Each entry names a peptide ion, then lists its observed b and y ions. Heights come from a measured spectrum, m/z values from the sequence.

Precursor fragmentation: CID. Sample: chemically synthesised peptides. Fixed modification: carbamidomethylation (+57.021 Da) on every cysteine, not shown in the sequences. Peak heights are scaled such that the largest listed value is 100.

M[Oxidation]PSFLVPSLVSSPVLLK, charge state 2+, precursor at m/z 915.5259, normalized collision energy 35
260.20;1% [y2]
332.13;1% [b3]
373.28;1% [y3]
472.35;1% [y4]
478.31;1% [y9^2]
479.20;2% [b4]
569.40;2% [y5]
570.36;1% [y11^2]
592.28;8% [b5]
619.89;1% [y12^2]
656.43;2% [y6]
676.43;1% [y13^2]
691.35;28% [b6]
743.47;4% [y7]
749.97;1% [y14^2]
788.40;1% [b7]
793.48;2% [y15^2]
842.53;4% [y8]
875.43;1% [b8]
955.62;1% [y9]
988.52;2% [b9]
1042.65;2% [y10]
1087.59;2% [b10]
1139.70;100% [y11]
1174.62;1% [b11]
1238.77;17% [y12]
1261.65;1% [b12]
1351.86;7% [y13]
1358.70;1% [b13]
1457.77;1% [b14]
1498.92;4% [y14]
1570.85;1% [b15]
1585.96;1% [y15]
1683.01;1% [y16]
1683.94;1% [b16]

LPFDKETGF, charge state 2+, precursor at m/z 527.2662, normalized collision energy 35
166.09;2% [y1]
211.14;4% [b2]
223.11;2% [y2]
291.15;1% [y5^2]
301.17;1% [b5^2]
324.16;1% [y3]
348.66;1% [y6^2]
358.21;1% [b3]
365.69;1% [b6^2]
416.22;1% [b7^2]
422.20;7% [y7^2]
444.73;2% [b8^2]
453.20;1% [y4]
470.72;100% [y8^2]
473.24;1% [b4]
581.29;3% [y5]
601.33;1% [b5]
696.32;8% [y6]
730.38;1% [b6]
831.42;2% [b7]
843.39;20% [y7]
888.45;2% [b8]
940.44;6% [y8]

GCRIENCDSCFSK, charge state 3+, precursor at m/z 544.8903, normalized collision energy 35
187.58;2% [b3^2]
191.11;1% [y3^2]
218.06;5% [b2]
234.14;10% [y2]
244.13;4% [b4^2]
271.13;1% [y4^2]
308.65;8% [b5^2]
314.64;5% [y5^2]
365.67;16% [b6^2]
372.16;7% [y6^2]
374.16;19% [b3]
381.21;17% [y3]
445.68;44% [b7^2]
452.17;34% [y7^2]
487.24;34% [b4]
503.20;48% [b8^2]
509.19;41% [y8^2]
541.24;3% [y4]
573.71;5% [y9^2]
616.29;31% [b5]
626.73;5% [b10^2]
628.28;55% [y5]
630.26;15% [y10^2]
700.26;13% [b11^2]
708.31;31% [y11^2]
730.33;24% [b6]
743.30;100% [y6]
788.32;5% [y12^2]
890.36;6% [b7]
903.33;15% [y7]
1005.39;1% [b8]
1017.38;5% [y8]

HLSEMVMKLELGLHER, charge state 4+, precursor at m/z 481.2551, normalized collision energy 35
175.12;10% [y1]
204.45;2% [y5^3]
221.11;29% [y3^2]
234.12;7% [b4^2]
242.14;6% [y6^3]
251.15;33% [b2]
285.16;3% [y7^3]
304.16;19% [y2]
306.17;13% [y5^2]
319.49;6% [b8^3]
338.18;5% [b3]
349.17;11% [b6^2]
357.19;8% [b9^3]
362.71;59% [y6^2]
365.55;15% [y9^3]
400.20;11% [b10^3]
409.23;41% [y10^3]
414.69;20% [b7^2]
427.23;11% [y7^2]
437.90;30% [b11^3]
441.22;58% [y3]
442.25;32% [y11^3]
456.91;27% [b12^3]
467.22;100% [b4]
485.93;5% [y12^3]
494.60;5% [b13^3]
535.28;12% [b9^2]
540.29;20% [b14^3]
547.82;59% [y9^2]
554.30;21% [y4]
557.96;86% [y14^3]
583.30;26% [b15^3]
595.65;55% [y15^3]
598.27;52% [b5]
599.80;41% [b10^2]
611.33;33% [y5]
613.34;74% [y10^2]
656.34;8% [b11^2]
662.87;33% [y11^2]
684.85;14% [b12^2]
697.33;34% [b6]
724.41;18% [y6]
728.39;27% [y12^2]
741.40;8% [b13^2]
792.92;7% [y13^2]
828.37;26% [b7]
836.43;11% [y14^2]
853.45;9% [y7]
874.45;1% [b15^2]
956.47;2% [b8]
966.54;7% [y8]
1069.55;1% [b9]
1094.63;1% [y9]
1198.60;1% [b10]
1481.79;1% [b13]